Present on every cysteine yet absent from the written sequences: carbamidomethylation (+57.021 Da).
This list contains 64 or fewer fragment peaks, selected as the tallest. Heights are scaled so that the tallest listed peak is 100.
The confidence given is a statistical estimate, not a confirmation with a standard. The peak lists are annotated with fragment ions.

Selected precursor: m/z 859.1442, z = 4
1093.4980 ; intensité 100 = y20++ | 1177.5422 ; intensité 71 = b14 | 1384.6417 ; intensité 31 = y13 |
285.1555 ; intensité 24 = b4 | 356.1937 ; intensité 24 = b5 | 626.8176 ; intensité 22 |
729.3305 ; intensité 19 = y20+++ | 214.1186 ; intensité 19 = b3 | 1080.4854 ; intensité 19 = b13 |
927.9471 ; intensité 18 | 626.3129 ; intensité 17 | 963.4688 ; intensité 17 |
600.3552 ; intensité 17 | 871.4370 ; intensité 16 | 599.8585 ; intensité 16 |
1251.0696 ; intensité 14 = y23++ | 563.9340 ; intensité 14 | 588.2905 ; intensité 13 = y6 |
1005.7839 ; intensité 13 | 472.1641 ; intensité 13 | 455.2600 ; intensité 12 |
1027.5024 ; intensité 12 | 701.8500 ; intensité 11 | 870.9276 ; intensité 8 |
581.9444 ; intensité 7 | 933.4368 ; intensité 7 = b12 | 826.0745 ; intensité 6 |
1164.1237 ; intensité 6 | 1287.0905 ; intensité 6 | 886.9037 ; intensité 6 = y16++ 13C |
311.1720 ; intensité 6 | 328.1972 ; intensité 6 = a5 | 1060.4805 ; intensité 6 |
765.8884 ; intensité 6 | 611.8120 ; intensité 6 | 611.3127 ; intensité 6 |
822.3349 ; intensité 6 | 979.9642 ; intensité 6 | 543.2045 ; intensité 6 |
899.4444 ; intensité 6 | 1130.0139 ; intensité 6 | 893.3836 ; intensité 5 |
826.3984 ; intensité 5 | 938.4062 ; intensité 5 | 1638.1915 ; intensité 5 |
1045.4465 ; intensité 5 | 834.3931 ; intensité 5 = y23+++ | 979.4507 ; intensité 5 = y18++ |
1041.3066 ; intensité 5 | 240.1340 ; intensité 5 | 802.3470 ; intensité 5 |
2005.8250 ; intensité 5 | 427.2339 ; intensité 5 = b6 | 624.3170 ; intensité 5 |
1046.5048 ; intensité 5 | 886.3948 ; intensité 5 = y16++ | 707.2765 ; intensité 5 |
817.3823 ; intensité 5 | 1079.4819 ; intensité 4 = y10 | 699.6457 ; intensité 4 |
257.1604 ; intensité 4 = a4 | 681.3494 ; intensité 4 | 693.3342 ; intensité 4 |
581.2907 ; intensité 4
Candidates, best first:
1. AAAAAAGGGYTAM[+15.9949]PAPMSVYSHPAHAEQYPGGMAR - 90%
Modified residues: oxidation on M13
Molecular formula: C148H221N43O46S3
Calculated mass: 3432.5438 Da
Matched intensity: 51%
Protein: Forkhead box protein C1 (FOXC1, Q12948)
Precursor neutral mass: 3432.548 Da
Order not fixed by the main ion series: G7-A12, P16-M17, S18-V19, Y20-H22, P23-H25, A26-Y29, P30-R35

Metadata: Species: Homo sapiens. Conditions of this sample: run type: fraction series; material: cell lysate tryptic digest; method: 2D SCX-RP UHPLC-MS/MS, long gradients; fraction: SCX 500 mM salt step. Digestion enzyme: trypsin. Precursors were fragmented using HCD.